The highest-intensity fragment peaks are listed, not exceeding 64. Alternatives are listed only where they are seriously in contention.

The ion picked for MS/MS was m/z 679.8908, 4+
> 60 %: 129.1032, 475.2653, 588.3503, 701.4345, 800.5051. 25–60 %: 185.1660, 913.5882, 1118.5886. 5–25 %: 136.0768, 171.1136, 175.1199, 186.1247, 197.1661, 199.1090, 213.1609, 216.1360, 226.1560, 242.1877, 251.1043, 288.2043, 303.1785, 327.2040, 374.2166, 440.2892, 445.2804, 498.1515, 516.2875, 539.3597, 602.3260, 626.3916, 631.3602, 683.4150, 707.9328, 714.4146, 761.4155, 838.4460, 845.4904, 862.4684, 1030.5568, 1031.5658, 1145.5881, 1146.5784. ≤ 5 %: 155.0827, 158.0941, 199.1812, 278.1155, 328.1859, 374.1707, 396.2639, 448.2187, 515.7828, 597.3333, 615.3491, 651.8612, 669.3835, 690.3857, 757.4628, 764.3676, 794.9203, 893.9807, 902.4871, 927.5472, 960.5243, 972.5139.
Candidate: TPKIVSGKDYNVTANSKLVIITAGAR, probability 0.99
Theoretical neutral mass: 2715.5283 Da
Source protein: L-lactate dehydrogenase A chain (LDHA, P00338)
Residues: 74-99
Organism: Homo sapiens
Measured neutral mass: 2715.534 Da
Fragment annotation: 701.43 -> y7 | 588.35 -> y6 | 475.27 -> y5 | 800.51 -> y8 | 913.59 -> y9 | 185.17 -> int IV-CO | 213.16 -> int IV | 374.22 -> y4 | 440.29 -> b4 | 242.19 -> int KI | 226.16 -> int PK | 303.18 -> y3 | 327.20 -> b3 | 199.11 -> b2 | 216.14 -> int SK | 171.11 -> a2 | 539.36 -> b5 | 175.12 -> y1 | 136.08 -> Imm-Y | 707.93 -> y14++ | 186.12 -> int GK | 626.39 -> b6 | 838.45 -> b16++ | 602.33 -> b11++ | 683.42 -> b7 | 374.17 -> int TANS | 651.86 -> b12++ | 794.92 -> b15++ | 893.98 -> b17-NH3++ | 757.46 -> y15++ | 278.12 -> int YN | 158.09 -> y1-NH3 | 902.49 -> b17++

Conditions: The sample comes from Homo sapiens. The peptides come from proteins digested with trypsin. The data were collected using HCD fragmentation.